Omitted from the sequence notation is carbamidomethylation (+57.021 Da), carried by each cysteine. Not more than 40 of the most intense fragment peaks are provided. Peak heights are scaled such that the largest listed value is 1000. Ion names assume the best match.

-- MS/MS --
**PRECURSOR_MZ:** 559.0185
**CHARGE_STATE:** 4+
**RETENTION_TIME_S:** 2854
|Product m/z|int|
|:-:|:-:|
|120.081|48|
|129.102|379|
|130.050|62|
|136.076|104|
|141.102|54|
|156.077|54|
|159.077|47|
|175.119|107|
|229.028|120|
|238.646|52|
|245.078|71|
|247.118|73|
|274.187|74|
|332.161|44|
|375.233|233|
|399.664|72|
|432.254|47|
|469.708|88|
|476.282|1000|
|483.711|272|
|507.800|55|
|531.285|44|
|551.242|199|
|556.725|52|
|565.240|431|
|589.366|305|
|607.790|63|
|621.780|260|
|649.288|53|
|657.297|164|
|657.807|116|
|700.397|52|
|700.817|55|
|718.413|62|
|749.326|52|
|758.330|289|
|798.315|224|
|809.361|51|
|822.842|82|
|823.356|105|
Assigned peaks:
y1	175.119
y2	274.187
y3	375.233
y4	476.282
y4²⁺	238.646
y5	589.366
y6	718.413
b6	798.315
b6²⁺	399.664
b8²⁺	483.711
b9²⁺	565.240
b10²⁺	621.780
b11²⁺	657.297
b12²⁺	700.817
b13²⁺	758.330
b14²⁺	822.842
y6-H2O	700.397
b9-NH3²⁺	556.725
b13-H2O²⁺	749.326
internal AS	159.077
internal DE	245.078
internal PAY	332.161
immonium Y	136.076
Call: KCNEEHPAYLASDEITTVR
Chance of being right: 99%
Formula: C94H149N27O34S | Precursor mass error: -1.4 ppm | Bonds covered: 12 of 18 | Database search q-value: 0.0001 | Protein's organism: Homo sapiens | Precursor neutral mass: 2232.045 Da | Stretches of unproven order: K1-H6, P7-A8

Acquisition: Organism of origin: Homo sapiens. Sarkosyl-insoluble pellets from frontal cortex of Alzheimer's disease brains were analysed by quantitative proteomics to measure amyloid-beta and tau peptides and their modifications. All runs are from AD brains; there is no control group. Conditions of this sample: material: frontal cortex; clinical group: Alzheimer's disease. The digest was prepared with Lys-N. Which instrument and fragmentation? Orbitrap Eclipse and HCD.